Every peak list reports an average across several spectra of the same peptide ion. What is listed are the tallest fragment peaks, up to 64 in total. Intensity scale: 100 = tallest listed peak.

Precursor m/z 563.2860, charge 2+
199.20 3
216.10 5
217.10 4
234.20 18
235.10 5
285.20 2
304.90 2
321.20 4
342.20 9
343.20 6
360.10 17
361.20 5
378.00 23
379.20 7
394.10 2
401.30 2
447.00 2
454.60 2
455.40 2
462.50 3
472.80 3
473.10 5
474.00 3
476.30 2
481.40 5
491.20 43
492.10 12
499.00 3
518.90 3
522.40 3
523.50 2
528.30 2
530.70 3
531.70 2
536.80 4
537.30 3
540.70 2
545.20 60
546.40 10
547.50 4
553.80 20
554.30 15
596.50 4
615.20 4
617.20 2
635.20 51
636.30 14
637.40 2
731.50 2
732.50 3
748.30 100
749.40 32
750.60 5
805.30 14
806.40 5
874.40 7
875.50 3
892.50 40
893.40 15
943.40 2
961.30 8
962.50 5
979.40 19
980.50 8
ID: AANHQIIGSSQ
Posterior probability: 99%
Close rivals: none close
Chemical formula: C46H76N16O17
Monoisotopic mass: 1124.5574 Da
Intensity explained: 68%
Bonds covered: 6 of 10
Protein match: UPF0339 protein YegP (yegP, P76402)
Order not shown by the fragments: A1-H4, Q5-I6
Fragment matches:
- y2-H2O, 216.10
- y2, 234.20
- y4-H2O, 360.10
- y4-H2O isotope, 361.20
- y4, 378.00
- b4, 394.10
- y5-H2O, 473.10
- y5, 491.20
- y5 isotope, 492.10
- precursor-H2O++, 554.30
- b6-H2O, 617.20
- b6, 635.20
- b6 isotope, 636.30
- b7, 748.30
- b7 isotope, 749.40
- b8, 805.30
- b8 isotope, 806.40
- b9-H2O, 874.40
- b9-H2O isotope, 875.50
- b9, 892.50
- b9 isotope, 893.40
- b10-H2O, 961.30
- b10, 979.40
- b10 isotope, 980.50

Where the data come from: Taxonomy: Escherichia coli. Fragmentation: CID. Fragment m/z values are accurate only to about 0.5.